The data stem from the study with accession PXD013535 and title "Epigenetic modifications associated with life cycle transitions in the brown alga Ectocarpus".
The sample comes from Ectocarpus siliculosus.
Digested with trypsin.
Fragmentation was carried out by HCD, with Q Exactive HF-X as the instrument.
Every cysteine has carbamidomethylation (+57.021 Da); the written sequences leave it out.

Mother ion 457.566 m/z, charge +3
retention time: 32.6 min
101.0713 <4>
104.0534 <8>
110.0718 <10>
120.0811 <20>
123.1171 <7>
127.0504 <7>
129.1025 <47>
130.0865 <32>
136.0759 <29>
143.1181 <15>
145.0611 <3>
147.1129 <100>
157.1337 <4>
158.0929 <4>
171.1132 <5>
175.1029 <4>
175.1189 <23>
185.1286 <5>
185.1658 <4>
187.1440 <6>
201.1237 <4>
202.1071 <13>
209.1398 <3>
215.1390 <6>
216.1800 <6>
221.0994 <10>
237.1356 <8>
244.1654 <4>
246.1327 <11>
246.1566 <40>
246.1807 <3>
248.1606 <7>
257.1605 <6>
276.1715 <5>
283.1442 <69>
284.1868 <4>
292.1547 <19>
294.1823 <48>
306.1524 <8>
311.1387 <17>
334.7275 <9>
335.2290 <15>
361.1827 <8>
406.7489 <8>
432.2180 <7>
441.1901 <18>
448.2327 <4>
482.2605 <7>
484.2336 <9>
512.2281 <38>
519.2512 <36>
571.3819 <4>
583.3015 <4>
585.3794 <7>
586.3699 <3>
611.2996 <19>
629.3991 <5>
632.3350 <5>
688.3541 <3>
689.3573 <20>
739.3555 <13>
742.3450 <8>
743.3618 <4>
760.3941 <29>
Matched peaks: y1 175.12, y2 246.16, y3 361.18, y4 432.22, y5 519.25, y6 632.34, y7 689.36, y8 760.39, b2 237.14, b4 441.19, b4(2+) 221.10, b5 512.23, b6 611.30, b6(2+) 306.15, b8 739.36, y1-NH3 158.09, y8-NH3 743.36, b5-CH4SO 448.23, a2 209.14, a5 484.23, a6 583.30, imm M 104.05, imm H 110.07
Sequences that fit:
#1 HVGM[Oxidation]AVAGLSADAR 0.99
Modified residues: oxidation on M4
Theoretical neutral mass: 1369.6772 Da
Explained intensity: 36%
Residues whose order the peaks leave open: H1-V2, G3-M4